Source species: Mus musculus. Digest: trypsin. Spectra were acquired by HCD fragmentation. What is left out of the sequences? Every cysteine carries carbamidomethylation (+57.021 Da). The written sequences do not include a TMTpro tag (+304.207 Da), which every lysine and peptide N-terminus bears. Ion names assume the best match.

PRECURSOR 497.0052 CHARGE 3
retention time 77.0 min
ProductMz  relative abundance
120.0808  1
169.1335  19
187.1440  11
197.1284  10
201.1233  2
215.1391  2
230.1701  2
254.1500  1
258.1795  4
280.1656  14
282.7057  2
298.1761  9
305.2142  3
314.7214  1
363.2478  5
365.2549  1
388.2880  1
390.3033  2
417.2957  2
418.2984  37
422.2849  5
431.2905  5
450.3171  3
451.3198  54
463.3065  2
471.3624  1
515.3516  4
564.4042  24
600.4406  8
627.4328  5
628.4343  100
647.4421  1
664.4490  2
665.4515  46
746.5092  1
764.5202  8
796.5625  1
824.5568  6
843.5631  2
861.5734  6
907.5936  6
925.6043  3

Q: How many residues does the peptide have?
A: 8 amino acid residues.

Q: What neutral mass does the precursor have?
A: Take the m/z, subtract 1.00728, multiply what remains by 3, and you get 1487.994 Da.

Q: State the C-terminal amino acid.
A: Residue: lysine (K).

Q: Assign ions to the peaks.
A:
169.1335  int PV-CO
187.1440  int TI-CO
197.1284  int PV
201.1233  int VT
215.1391  int TI
280.1656  int PVT-H2O
282.7057  y2^2
298.1761  int PVT
305.2142  cleaved tag
390.3033  a1
418.2984  b1
422.2849  y5-H2O^2
431.2905  y5^2
451.3198  y1
515.3516  b2
564.4042  y2
600.4406  a3
628.4343  b3
647.4421  y3-H2O
665.4515  y3
746.5092  y4-H2O
764.5202  y4
796.5625  a5
824.5568  b5
843.5631  y5-H2O
861.5734  y5
907.5936  b6-H2O
925.6043  b6

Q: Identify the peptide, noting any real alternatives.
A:
1. LPLPVTIK, probability 99%

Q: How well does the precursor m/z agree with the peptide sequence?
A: The calculated m/z is 497.0052, so the error is +0.1 ppm.

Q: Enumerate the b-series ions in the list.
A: b1, b2, b3, b5 and b6.

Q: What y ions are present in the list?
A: y1, y2, y3, y4 and y5.